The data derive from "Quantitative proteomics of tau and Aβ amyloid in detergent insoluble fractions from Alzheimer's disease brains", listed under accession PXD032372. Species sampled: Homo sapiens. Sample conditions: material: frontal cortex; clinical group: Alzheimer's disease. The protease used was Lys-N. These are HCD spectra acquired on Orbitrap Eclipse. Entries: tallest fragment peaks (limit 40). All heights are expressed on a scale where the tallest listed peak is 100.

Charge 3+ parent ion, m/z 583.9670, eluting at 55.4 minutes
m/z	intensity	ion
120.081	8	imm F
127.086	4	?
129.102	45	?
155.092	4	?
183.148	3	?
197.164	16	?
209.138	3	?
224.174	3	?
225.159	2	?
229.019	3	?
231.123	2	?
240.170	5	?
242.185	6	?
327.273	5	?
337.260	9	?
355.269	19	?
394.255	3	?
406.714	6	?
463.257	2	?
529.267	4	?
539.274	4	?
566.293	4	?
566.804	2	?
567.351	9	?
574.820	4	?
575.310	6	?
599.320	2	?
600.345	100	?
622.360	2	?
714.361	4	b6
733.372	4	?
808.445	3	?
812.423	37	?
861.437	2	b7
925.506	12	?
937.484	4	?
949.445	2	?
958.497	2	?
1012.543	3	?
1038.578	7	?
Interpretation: KEVLEDFAEDGEKKI
Estimated confidence: 60%
Looks chimeric with: KLIPDPRNLT (2+), giving b2 242.185, b3 355.269, b5 567.351, y5 600.345, y7 812.423, y8 925.506